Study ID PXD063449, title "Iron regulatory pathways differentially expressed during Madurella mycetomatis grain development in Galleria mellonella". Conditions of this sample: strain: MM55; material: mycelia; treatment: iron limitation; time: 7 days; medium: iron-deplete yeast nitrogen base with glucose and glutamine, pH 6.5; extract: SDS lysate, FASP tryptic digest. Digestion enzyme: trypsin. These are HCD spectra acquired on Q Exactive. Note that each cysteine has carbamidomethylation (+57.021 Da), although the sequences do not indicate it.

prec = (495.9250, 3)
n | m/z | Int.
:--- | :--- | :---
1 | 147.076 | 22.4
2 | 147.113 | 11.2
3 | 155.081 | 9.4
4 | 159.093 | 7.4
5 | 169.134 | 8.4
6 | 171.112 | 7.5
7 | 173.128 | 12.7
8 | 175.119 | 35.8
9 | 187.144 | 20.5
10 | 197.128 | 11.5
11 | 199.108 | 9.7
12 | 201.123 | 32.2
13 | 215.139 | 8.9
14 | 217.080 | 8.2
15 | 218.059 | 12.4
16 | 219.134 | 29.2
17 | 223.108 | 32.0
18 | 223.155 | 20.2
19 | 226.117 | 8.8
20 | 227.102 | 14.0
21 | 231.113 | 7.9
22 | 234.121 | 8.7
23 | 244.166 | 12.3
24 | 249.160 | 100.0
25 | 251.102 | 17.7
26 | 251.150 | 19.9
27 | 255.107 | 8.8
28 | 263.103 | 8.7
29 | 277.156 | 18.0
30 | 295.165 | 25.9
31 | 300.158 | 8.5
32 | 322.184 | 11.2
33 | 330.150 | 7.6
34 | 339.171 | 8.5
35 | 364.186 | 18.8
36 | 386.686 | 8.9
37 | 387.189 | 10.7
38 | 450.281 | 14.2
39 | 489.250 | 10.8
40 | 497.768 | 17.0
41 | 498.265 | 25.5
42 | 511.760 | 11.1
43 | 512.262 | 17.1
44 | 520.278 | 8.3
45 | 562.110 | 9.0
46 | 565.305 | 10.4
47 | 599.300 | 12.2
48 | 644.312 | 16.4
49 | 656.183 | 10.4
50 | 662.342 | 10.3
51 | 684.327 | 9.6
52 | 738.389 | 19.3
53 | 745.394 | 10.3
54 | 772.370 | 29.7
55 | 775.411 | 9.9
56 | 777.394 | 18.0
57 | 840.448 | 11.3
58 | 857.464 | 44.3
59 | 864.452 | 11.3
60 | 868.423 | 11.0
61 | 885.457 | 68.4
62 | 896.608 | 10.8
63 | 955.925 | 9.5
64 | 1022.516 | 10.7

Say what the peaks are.
147.076 y(1), 263.103 b(2), 644.312 b(5), 772.370 b(6), 386.686 b(6) 2+, 885.457 b(7), 1022.516 b(8), 511.760 b(8) 2+, 868.423 b(7)-NH3, 857.464 a(7)

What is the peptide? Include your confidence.
FDRPQQLHIGFQ (prob. 99%)

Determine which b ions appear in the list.
b2, b5, b6, b7 and b8.

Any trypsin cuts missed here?
Count: 0.

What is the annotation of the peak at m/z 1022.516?
That peak, m/z 1022.516, is b(8): the first 8 residues (FDRPQQLH), charge 1+.